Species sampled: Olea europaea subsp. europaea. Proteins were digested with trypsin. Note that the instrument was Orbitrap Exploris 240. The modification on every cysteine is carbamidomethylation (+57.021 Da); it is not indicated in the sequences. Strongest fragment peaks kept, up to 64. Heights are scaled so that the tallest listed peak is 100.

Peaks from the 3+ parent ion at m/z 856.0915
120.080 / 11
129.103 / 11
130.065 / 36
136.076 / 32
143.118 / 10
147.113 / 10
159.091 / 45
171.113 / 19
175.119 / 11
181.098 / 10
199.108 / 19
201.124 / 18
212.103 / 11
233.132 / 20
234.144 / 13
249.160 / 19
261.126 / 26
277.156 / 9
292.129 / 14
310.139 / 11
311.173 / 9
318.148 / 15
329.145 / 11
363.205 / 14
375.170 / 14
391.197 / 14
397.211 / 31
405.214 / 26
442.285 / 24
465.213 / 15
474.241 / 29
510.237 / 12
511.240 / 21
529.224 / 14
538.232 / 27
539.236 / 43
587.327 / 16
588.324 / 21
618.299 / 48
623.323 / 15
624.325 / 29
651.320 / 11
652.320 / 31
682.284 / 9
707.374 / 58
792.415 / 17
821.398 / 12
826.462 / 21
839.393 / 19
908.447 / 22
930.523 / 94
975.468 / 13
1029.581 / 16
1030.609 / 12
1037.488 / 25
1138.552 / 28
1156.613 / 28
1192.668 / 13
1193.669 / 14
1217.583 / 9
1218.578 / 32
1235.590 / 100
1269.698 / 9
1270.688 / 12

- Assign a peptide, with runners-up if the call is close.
  IYQVGDLDAWGIPTESNPNVYSK
Conf.: 99%

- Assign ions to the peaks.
  129.10 (y1-H2O) | 136.08 (Imm-Y) | 147.11 (y1) | 159.09 (Imm-W) | 199.11 (y3 2+) | 234.14 (y2) | 249.16 (a2) | 277.16 (b2) | 311.17 (PNV internal) | 391.20 (YQV internal) | 397.21 (y3) | 405.21 (b3) | 529.22 (PTESN internal) | 618.30 (y11 2+) | 707.37 (y6) | 908.45 (y8) | 975.47 (b9) | 1037.49 (y9) | 1217.58 (y11-H2O) | 1218.58 (b11) | 1235.59 (y11)

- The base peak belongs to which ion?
  The peak at m/z 1235.590 is the ion y11, which here means the last 11 residues (PTESNPNVYSK), charge 1+.

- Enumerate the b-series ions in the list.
  b2, b3, b9 and b11.

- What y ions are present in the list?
  y1, y2, y3, y6, y8, y9 and y11.

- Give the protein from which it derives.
  Mavicyanin (OLEA9_A015952, A0A8S0TFT6), residues 29 to 51 (not unique: other genes encoding it, 1).